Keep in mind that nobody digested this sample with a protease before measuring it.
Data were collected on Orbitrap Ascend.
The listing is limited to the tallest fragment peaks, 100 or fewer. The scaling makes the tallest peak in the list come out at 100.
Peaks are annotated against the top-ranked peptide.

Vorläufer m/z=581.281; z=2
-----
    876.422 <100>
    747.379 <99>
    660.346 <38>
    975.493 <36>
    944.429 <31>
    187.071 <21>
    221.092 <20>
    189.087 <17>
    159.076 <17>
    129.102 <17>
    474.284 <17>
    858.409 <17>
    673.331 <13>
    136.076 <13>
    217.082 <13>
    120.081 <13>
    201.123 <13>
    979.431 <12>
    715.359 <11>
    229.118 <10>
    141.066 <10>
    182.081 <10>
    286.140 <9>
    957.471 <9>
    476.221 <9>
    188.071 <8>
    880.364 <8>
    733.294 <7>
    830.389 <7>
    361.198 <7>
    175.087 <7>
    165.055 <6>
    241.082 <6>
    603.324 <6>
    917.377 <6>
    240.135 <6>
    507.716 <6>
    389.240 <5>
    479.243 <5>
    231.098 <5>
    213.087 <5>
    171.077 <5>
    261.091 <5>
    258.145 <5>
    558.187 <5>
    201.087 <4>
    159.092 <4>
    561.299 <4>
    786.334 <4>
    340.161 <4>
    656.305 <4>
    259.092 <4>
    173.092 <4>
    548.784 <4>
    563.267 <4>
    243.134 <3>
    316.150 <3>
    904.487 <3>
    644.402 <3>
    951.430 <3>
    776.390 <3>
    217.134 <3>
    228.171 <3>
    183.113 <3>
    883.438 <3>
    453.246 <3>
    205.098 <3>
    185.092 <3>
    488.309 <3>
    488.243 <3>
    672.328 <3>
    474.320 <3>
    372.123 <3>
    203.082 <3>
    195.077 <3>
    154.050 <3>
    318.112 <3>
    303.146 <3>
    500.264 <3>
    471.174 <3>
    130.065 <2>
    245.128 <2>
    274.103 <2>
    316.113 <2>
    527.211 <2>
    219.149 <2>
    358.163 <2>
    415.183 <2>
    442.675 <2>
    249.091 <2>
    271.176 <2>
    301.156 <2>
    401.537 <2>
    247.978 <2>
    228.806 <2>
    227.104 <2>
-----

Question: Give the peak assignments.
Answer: 205.098 -> y1 +W; 361.198 -> y2 +R; 474.284 -> y3 +L; 603.324 -> y4 +E; 660.346 -> y5 +G; 747.379 -> y6 +S; 876.422 -> y7 +E; 975.493 -> y8 +V; 488.243 -> y8(2+); 187.071 -> b2 +GE; 286.140 -> b3 +V; 415.183 -> b4 +E; 957.471 -> b9; 479.243 -> b9(2+); 858.409 -> y7-H2O; 159.076 -> a2; 258.145 -> a3; 189.087 -> ES-CO internal; 201.123 -> EV-CO internal; 217.082 -> ES internal; 229.118 -> EV internal; 243.134 -> EL internal; 274.103 -> ESG internal; 316.150 -> VES internal; 358.163 -> EVE internal; 159.092 -> imm W

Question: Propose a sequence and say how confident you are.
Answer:
1. GEVESGELRW	near certain, 99%

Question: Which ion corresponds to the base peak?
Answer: You are looking at y7 at m/z 876.422, which corresponds to the last 7 residues (ESGELRW), charge 1+.

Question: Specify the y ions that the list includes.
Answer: y1, y2, y3, y4, y5, y6, y7 and y8.

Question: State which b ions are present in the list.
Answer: b2, b3, b4 and b9.

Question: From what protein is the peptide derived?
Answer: Protein LBH (LBH, Q53QV2), residues 71 to 80.